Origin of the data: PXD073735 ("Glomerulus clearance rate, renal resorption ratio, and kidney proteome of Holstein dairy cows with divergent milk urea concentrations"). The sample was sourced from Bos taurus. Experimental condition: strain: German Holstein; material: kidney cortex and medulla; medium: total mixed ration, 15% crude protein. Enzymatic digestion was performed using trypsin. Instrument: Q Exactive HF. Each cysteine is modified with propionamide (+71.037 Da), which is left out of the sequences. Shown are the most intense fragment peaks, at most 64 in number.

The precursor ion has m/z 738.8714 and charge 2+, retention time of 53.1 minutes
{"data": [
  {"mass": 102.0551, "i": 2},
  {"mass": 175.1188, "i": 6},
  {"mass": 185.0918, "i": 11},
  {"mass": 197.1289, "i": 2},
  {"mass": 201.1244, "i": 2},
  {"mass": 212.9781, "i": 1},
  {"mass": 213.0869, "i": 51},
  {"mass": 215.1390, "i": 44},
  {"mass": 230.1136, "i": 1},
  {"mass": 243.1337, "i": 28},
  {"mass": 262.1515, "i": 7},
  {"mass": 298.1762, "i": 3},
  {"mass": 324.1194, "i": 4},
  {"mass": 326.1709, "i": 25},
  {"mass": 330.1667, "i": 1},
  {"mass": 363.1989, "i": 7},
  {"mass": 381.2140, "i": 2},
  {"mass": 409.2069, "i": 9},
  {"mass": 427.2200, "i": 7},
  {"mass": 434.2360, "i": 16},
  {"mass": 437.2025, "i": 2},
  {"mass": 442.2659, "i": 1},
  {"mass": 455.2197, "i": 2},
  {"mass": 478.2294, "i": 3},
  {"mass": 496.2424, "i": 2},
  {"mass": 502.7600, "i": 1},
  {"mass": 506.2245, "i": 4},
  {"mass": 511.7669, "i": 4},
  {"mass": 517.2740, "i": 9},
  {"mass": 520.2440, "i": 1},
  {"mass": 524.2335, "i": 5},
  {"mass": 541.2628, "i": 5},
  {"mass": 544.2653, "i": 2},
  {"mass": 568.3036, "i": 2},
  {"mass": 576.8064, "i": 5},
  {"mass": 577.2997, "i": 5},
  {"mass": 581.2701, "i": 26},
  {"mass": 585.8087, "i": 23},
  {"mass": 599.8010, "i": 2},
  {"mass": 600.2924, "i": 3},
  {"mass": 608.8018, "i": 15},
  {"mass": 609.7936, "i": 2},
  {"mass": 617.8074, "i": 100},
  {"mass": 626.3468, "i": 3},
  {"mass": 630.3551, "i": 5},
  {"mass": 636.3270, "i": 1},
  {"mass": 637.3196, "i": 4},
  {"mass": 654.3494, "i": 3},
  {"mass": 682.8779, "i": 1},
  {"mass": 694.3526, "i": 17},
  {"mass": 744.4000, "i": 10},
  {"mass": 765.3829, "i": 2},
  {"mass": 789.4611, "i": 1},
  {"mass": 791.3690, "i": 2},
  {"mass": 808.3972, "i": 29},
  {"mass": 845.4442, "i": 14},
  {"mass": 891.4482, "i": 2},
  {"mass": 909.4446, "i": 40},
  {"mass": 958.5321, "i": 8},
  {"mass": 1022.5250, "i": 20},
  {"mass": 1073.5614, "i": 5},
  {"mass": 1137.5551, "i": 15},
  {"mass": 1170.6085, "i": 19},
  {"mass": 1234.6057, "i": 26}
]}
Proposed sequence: LEPDLTNLM[Oxidation]ATSR
Assignment confidence: 99%
Also possible: n/a
Calculated monoisotopic mass: 1475.7290 Da
Intensity explained: 89%
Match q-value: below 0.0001
Taxon: Bos taurus
Neutral mass: 1475.728 Da
Peak identities:
ion	m/z
y1	175.12
y2	262.15
y3	363.20
y4	434.24
y5	581.27
y6	694.35
y7	808.40
y8	909.44
y9	1022.53
y9²⁺	511.77
y10	1137.56
y11	1234.61
y11²⁺	617.81
b2	243.13
b5	568.30
y5-CH4SO	517.27
y6-CH4SO	630.36
y7-CH4SO	744.40
y7-NH3	791.37
y8-CH4SO	845.44
y9-CH4SO	958.53
y9-H2O²⁺	502.76
y10-CH4SO	1073.56
y11-CH4SO	1170.61
y11-CH4SO²⁺	585.81
y11-H2O²⁺	608.80
b4-H2O	437.20
b7-H2O	765.38
a2	215.14
PD-CO internal	185.09
PD internal	213.09
PDL internal	326.17
DLT internal	330.17
PDLT internal	427.22
LTNL internal	442.27
PDLTN internal	541.26
PDLTNL internal	654.35
Imm-E	102.06